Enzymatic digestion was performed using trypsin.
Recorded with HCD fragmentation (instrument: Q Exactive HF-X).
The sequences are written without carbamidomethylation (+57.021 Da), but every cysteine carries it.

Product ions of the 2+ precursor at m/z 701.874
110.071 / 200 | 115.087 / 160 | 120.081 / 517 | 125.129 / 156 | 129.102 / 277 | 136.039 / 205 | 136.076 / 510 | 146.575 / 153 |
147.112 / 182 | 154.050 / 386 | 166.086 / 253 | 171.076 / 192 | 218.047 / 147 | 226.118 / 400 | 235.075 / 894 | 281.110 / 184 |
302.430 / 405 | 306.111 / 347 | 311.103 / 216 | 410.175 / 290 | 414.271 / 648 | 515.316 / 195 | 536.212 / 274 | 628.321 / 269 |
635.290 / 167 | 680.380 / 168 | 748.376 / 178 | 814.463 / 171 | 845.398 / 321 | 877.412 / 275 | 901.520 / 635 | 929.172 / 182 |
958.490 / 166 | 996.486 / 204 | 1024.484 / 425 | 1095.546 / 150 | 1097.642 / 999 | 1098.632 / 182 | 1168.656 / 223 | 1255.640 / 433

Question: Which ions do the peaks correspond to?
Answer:
ion	m/z
y1-H2O+	129.102
y1+	147.112
b2-CH4SO+	171.076
b2+	235.075
b3+	306.111
y4+	414.271
y5+	515.316
y8+	901.520
y10+	1097.642
y11+	1168.656

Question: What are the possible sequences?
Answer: SM[Oxidation]APVSWITPGLK [0.99]

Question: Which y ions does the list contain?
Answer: y1, y4, y5, y8, y10 and y11.

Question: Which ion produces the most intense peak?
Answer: What appears at m/z 1097.642 is y10+, namely the last 10 residues (PVSWITPGLK), charge 1+.